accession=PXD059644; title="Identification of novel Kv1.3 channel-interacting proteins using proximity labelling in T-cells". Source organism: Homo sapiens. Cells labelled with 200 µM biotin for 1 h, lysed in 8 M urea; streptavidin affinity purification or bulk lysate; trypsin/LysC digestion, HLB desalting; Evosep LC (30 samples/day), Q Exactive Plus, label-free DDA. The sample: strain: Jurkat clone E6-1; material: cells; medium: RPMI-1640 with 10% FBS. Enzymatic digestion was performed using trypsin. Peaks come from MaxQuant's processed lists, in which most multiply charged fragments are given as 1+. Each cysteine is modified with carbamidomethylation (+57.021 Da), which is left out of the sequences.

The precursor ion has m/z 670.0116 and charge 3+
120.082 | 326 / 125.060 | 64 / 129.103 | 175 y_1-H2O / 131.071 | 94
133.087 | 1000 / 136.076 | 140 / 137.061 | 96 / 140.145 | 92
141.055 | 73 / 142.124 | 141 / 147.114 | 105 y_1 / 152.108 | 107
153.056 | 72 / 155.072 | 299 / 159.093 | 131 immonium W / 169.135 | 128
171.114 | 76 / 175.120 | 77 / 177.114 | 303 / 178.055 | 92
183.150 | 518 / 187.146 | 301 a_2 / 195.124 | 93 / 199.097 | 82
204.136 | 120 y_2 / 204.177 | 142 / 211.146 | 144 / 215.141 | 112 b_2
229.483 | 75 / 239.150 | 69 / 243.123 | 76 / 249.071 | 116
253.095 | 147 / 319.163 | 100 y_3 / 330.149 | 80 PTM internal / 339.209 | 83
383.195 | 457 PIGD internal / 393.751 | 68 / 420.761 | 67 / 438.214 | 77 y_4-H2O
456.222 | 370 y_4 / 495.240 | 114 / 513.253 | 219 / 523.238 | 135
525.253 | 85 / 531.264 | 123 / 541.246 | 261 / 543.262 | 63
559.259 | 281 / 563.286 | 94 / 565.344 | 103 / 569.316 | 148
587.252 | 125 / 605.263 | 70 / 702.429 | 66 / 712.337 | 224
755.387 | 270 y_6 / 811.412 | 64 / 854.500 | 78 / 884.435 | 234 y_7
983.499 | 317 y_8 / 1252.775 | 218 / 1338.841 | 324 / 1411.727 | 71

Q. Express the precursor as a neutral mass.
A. The expression (m/z − 1.00728) × 3 evaluates to 2007.013 Da.

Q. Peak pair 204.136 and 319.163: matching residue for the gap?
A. The difference is 115.027, which corresponds to aspartate (D), residue mass 115.027.

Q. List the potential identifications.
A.
1. LTPIGDPTMVVEWLHDGK (very strong)